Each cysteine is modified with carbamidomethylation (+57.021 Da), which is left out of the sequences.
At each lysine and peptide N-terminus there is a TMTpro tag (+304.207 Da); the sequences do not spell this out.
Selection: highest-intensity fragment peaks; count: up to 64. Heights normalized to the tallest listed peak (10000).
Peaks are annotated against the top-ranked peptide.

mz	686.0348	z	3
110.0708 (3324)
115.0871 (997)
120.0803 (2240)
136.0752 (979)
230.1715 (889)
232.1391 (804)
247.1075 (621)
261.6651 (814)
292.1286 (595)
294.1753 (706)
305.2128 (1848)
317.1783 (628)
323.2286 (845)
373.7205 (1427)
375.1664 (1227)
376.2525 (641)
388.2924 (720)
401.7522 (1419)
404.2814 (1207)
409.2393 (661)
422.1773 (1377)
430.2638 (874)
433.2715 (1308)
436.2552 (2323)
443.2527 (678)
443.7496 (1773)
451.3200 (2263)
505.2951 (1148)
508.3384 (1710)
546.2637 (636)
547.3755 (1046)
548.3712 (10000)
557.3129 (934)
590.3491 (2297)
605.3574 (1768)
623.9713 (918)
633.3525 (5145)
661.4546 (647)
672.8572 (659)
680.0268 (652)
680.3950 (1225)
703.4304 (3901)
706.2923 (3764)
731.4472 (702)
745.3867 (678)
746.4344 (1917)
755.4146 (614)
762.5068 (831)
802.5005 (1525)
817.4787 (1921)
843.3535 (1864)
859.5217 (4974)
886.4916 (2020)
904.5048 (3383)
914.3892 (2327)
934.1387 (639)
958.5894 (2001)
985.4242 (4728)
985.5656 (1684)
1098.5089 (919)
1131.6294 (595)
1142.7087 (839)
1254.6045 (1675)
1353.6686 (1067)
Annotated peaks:
y2	232.1391
y5	546.2637
y6	706.2923
y7	843.3535
y7^2+	422.1773
y8	914.3892
y9	985.4242
y10	1098.5089
y12	1254.6045
y13	1353.6686
b1	404.2814
b3	590.3491
b4	703.4304
b5	802.5005
b6	859.5217
b7	958.5894
b9	1142.7087
precursor-18^3+	680.0268
immonium H	110.0708
tag ion	305.2128
Putative IDs:
1. VGELVGVLAAHCQGEGR	99%
Modified residues: only the fixed ones
Elemental formula: C81[13C]7H147N25[15N]2O27S
Calculated mass: 2055.0856 Da
Precursor mass error: -1.5 ppm
Explained intensity: 39%
Cleavages seen: 12 of 16
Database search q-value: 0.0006
Taxon: Homo sapiens
Neutral mass: 2055.083 Da
Order not fixed by the main ion series: G2-E3, Q13-E15, G16-R17

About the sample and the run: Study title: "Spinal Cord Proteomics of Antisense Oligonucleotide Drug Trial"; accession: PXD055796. The sample comes from Homo sapiens. The protein sample was treated with trypsin for digestion. These are HCD spectra acquired on Orbitrap Astral.